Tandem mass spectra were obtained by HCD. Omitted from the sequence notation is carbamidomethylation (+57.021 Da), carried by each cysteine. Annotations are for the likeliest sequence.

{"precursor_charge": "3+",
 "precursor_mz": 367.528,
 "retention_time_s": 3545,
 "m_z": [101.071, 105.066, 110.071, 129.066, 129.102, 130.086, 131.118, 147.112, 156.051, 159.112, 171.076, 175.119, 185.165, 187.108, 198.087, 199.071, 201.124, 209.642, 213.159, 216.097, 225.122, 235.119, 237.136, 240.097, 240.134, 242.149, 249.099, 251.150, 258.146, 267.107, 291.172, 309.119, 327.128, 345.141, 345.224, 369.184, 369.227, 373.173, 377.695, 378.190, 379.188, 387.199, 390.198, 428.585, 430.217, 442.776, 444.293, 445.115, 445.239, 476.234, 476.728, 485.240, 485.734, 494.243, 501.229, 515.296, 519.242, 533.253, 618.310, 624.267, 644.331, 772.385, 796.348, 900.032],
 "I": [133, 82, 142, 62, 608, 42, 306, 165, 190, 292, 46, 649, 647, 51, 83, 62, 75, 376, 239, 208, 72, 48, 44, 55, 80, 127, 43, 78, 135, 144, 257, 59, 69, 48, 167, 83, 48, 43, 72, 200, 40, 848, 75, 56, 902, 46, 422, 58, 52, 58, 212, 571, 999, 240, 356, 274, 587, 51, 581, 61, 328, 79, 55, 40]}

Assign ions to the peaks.
175.119 y1; 387.199 y3; 515.296 y4; 258.146 y4^2; 644.331 y5; 772.385 y6; 430.217 y7^2; 494.243 y8^2; 242.149 b2; 369.184 y3-H2O; 377.695 y6-H2O^2; 378.190 y6-NH3^2; 485.240 y8-H2O^2; 485.734 y8-NH3^2; 225.122 b2-NH3; 198.087 QS-H2O internal; 216.097 QS internal; 327.128 SQE-H2O internal; 345.141 SQE internal; 101.071 imm(Q)

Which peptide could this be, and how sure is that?
IQSQEKPDR
Posterior probability: 99%

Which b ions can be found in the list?
b2.

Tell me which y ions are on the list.
y1, y3, y4, y5, y6, y7 and y8.